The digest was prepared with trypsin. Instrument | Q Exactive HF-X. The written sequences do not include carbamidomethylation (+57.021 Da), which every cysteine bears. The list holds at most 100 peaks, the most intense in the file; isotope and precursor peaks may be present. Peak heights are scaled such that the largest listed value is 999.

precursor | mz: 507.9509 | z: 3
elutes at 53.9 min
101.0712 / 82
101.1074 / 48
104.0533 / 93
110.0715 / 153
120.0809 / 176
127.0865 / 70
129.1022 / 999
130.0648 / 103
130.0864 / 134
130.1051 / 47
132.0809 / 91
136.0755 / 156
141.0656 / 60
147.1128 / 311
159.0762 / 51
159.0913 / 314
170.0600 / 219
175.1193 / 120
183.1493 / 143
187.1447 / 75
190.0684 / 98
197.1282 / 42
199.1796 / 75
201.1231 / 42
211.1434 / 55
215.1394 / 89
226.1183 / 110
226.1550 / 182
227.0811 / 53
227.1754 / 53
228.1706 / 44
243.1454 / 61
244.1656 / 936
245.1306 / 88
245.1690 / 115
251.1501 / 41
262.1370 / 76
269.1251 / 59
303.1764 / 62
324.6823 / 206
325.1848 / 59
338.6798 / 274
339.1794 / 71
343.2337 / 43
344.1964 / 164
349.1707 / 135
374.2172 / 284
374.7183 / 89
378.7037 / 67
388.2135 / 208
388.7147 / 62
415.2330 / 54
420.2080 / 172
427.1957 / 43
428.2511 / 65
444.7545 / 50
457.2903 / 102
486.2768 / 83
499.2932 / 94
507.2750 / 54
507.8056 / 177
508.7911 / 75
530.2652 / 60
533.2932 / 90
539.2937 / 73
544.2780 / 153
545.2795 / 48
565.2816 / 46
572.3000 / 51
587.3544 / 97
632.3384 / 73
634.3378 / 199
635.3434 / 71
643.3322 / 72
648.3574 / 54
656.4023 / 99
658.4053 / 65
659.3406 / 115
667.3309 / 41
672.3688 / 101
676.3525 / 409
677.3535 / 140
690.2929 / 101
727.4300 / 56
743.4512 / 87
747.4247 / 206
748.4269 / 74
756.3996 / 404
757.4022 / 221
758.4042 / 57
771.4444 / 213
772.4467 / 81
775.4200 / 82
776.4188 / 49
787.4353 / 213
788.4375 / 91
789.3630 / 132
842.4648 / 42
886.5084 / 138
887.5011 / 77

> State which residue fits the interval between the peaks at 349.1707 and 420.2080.
The gap amounts to 71.0373; the matching residue is alanine (A) at residue mass 71.0371.

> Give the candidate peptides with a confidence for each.
GPIRDHVITIASDK, 99%

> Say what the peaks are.
y1-18 = 129.1022, b6 = 676.3525, y1 = 147.1128, y7^2 = 374.2172, b6^2 = 338.6798, b7^2 = 388.2135, y7 = 747.4247, y6 = 634.3378, y4 = 420.2080, imm(H) = 110.0715, b6+i = 677.3535, y3 = 349.1707, y1-17 = 130.0864, y5 = 533.2932, y7^2+i = 374.7183, b9-18^2 = 486.2768, b7 = 775.4200, y2 = 262.1370, y7+i = 748.4269, b5 = 539.2937, y6+i = 635.3434, b6^2+i = 339.1794, a2 = 127.0865, b7^2+i = 388.7147, a6 = 648.3574, y8-17^2 = 415.2330, b8^2 = 444.7545, b7+i = 776.4188, imm(K) = 101.1074, y1-18+i = 130.1051
Likely interfering peptide: KVEAPFVPK, 2+, precursor 507.80. Ions: b2 = 228.1706, y2 = 244.1656, y3 = 343.2337, b4 = 428.2511, y5 = 587.3544, b6 = 672.3688, b7 = 771.4444, y7 = 787.4353, y8 = 886.5084